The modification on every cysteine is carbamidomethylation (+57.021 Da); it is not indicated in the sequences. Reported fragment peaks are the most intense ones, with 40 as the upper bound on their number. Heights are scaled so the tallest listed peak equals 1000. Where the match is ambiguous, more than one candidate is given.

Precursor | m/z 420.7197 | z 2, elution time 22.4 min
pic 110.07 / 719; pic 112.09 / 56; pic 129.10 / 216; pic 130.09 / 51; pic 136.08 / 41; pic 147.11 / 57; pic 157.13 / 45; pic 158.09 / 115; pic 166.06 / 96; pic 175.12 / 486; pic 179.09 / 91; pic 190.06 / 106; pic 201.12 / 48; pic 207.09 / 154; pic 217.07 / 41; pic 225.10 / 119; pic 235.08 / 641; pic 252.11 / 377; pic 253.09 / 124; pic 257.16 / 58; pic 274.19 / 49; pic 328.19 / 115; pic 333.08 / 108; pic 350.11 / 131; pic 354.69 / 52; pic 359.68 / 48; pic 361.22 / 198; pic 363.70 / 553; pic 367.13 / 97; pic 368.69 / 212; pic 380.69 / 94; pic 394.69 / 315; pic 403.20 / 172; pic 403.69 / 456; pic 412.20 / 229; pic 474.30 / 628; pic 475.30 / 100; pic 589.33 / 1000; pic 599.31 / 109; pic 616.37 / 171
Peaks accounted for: y5 589.33, imm(H) 110.07, b2-NH3 235.08, y4 474.30, y6++ 363.70, y1 175.12, b2 252.11, p-NH3++ 412.20, y3 361.22, b3-NH3 350.11, internal-HD 253.09, internal-HD-CO 225.10, y1-NH3 158.09, b3 367.13, y2-NH3 257.16, imm(R-NH3) 112.09, y6-H2O++ 354.69, y2 274.19, internal-LS 201.12
Match: NHDLSVR
P(correct): 0.99
Formula: C34H57N13O12 | Intensity explained: 67% | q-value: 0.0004 | Protein match: Actin-histidine N-methyltransferase (SETD3, Q86TU7) | Position in protein: 454-460 | Organism: Homo sapiens | Residues the ladder does not order: none

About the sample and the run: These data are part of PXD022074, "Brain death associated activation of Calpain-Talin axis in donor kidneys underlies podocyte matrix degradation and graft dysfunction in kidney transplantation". The biological material was derived from Homo sapiens. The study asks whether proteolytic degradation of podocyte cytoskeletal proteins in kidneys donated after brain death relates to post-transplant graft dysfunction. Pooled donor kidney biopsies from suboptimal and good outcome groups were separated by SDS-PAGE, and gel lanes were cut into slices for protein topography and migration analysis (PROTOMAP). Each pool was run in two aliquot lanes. Sample conditions: run type: fraction series; material: kidney cortex biopsy, pooled; fraction: gel slice 11. Peptides were produced with trypsin as the protease. Data were collected on Q Exactive HF.